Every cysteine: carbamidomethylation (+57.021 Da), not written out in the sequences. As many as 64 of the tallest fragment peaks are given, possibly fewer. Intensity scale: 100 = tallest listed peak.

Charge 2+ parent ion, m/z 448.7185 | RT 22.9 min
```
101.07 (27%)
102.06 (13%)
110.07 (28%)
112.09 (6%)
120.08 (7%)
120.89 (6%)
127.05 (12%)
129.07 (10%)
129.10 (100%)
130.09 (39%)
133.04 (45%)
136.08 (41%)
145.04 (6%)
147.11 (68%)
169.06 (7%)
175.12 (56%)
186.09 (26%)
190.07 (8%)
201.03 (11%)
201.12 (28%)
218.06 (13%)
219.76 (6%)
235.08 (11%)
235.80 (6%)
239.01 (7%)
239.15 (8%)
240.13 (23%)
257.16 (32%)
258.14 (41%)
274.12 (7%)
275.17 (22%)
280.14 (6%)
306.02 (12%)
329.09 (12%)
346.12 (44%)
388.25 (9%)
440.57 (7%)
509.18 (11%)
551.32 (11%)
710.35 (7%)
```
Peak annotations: {"147.11": "y1", "275.17": "y2", "388.25": "y3", "551.32": "y4", "218.06": "b2", "346.12": "b3", "509.18": "b4", "129.10": "y1-H2O", "130.09": "y1-NH3", "257.16": "y2-H2O", "258.14": "y2-NH3", "329.09": "b3-NH3", "133.04": "a1", "190.07": "a2", "186.09": "internal GQ", "101.07": "imm Q", "136.08": "imm Y"}
Possible peptides: {"CGQYIQK": "firm, 99%"}
Modified residues: only the fixed ones
Monoisotopic mass: 895.4222 Da
Share of listed intensity explained: 65%
Cleavages seen: 5 of 6
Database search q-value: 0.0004
From protein: Myoferlin (MYOF, Q9NZM1)
Precursor neutral mass: 895.422 Da

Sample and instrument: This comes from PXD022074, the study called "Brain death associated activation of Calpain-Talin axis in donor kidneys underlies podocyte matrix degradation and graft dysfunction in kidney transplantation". The sample under study is from Homo sapiens. Sample conditions: run type: fraction series; material: kidney cortex biopsy, pooled; fraction: gel slice 05. Cleaved with trypsin. What were the spectra measured on? Q Exactive HF.